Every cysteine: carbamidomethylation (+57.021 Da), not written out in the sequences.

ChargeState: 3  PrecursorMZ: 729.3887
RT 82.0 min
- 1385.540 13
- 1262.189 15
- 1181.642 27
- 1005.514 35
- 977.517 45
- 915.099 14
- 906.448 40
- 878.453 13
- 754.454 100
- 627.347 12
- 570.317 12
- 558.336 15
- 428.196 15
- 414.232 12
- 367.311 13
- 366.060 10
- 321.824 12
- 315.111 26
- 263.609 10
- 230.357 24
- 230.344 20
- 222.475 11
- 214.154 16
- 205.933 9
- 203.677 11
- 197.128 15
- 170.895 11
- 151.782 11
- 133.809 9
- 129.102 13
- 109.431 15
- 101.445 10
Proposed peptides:
#1 MRLFVSDGVPGCLPVLAAAGR [60%]
#2 another sequence or form [40%]
Annotated peaks:
558.34 → y6
754.45 → y8
1181.64 → y12
906.45 → b8
1005.51 → b9
878.45 → a8
977.52 → a9
315.11 → internal-PGC
428.20 → internal-PGCL

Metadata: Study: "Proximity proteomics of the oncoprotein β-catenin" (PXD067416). The sample under study is from Homo sapiens. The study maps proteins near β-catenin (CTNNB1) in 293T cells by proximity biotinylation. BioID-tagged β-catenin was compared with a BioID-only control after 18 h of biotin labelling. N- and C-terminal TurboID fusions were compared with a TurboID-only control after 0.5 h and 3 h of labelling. Experimental condition: strain: HEK293T; material: cells, streptavidin pull-down of biotinylated proteins; treatment: biotin; dose: 500 µM biotin; time: 0.5 h biotin labelling; medium: DMEM with 10% fetal bovine serum. Protein digestion was performed with trypsin. Recorded with HCD fragmentation (instrument: LTQ Orbitrap Velos).